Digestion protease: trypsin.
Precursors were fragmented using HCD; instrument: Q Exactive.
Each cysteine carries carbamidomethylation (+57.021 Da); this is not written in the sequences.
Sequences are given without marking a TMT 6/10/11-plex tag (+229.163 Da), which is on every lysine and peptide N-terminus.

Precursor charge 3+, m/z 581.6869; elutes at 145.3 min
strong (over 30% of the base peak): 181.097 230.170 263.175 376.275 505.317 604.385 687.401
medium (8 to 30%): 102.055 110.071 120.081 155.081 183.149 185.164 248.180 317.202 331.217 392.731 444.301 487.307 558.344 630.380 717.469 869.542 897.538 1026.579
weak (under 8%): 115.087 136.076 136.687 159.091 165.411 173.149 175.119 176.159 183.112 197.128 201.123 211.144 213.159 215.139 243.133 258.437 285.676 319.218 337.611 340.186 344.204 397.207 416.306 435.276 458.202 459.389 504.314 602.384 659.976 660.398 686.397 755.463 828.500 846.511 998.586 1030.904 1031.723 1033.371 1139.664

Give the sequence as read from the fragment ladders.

The precursor ion (m/z 581.6869, charge 3+) has a neutral mass of 1742.039 Da.

In the y series, reading runs from the C-terminus and begins at water plus a proton (19.018):
y1 376.275: +357.257 = K(+229.16)
y2 505.317: +129.042 = E
y3 604.385: +99.068 = V
y4 717.469: +113.084 = L/I
y5 846.511: +129.042 = E
Whole peptide (MH+) minus the last y ion: 896.54 = a stretch of undetermined residues

b ions read from the N-terminal end; the starting point is a proton (1.007):
b1 331.217: +330.210 = T with the terminal +229.16
b2 444.301: +113.084 = L/I
b3 630.380: +186.079 = W
b4 687.401: +57.021 = G
b6 897.538: +210.137 = a mass that would fit L/I + P
b7 1026.579: +129.041 = E
b8 1139.664: +113.085 = L/I
From the final b ion to the whole peptide (MH+ minus water): 585.37 = a stretch of undetermined residues

From these steps alone: TLWG<210.137>ELVEK. Mass does not tell L from I, so L stands for either.

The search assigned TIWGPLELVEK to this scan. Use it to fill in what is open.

210.137: PL, 210.137 by calculation
Its calculated mass is 1742.038 Da, and the precursor gives 1742.039.

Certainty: 99%
Peak assignments:
* 102.06 = imm. E
* 155.08 = int GP
* 159.09 = imm. W
* 183.15 = int PL-CO
* 185.16 = int LV-CO
* 211.14 = int PL
* 213.16 = int LV
* 215.14 = int LE-CO
* 230.17 = cleaved tag
* 243.13 = int LE
* 331.22 = b1
* 340.19 = int PLE
* 376.28 = y1
* 397.21 = int GPLE
* 416.31 = a2
* 444.30 = b2
* 487.31 = y2-H2O
* 505.32 = y2
* 602.38 = a3
* 604.39 = y3
* 630.38 = b3
* 687.40 = b4
* 717.47 = y4
* 828.50 = y5-H2O
* 846.51 = y5
* 869.54 = a6
* 897.54 = b6
* 998.59 = a7
* 1026.58 = b7
* 1139.66 = b8